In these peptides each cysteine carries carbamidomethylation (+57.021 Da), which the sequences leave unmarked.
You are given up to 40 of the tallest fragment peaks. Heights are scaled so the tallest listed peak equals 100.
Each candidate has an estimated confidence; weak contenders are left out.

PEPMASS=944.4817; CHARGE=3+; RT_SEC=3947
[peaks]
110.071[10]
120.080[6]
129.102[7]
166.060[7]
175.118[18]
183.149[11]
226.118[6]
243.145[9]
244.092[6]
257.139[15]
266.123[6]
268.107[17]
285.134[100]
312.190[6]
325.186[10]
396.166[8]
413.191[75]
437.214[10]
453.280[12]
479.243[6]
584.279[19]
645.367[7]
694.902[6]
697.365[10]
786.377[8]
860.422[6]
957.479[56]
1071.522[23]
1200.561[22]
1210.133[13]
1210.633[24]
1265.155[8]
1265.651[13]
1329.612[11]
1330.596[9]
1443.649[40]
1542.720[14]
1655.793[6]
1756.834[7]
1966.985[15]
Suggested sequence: FHQPINKPITLVNEENPYLFFDR 0.90
Elemental formula: C133H195N33O36
Monoisotopic mass: 2830.4442 Da
Protein: Gelsolin-like protein 2 (LOC116299201, A0A6P8I6U1)
Location: 371-393
Observed mass: 2830.423 Da
Fragment matches: 175.12 y1 | 437.21 y3 | 584.28 y4 | 697.37 y5 | 860.42 y6 | 957.48 y7 | 479.24 y7 2+ | 1071.52 y8 | 1200.56 y9 | 1329.61 y10 | 1443.65 y11 | 1542.72 y12 | 1655.79 y13 | 1756.83 y14 | 1966.99 y16 | 1210.13 y20 2+ | 285.13 b2 | 413.19 b3 | 645.37 b11 2+ | 694.90 b12 2+ | 1265.16 y21-H2O 2+ | 1265.65 y21-NH3 2+ | 396.17 b3-NH3 | 257.14 a2 | 226.12 internal QP | 243.15 internal NK | 244.09 internal NE | 266.12 internal HQ | 312.19 internal PIT | 325.19 internal PIN | 453.28 internal PINK | 110.07 imm(H) | 120.08 imm(F) | 1210.63 y20 2+ isotope

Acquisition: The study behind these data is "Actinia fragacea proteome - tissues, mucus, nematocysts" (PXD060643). The sample was taken from Actinia fragacea. Sample details: material: nematocysts; extract: SDT buffer protein extract, trypsin digest. Digestion of the proteins employed trypsin. Analysis was carried out on Q Exactive HF.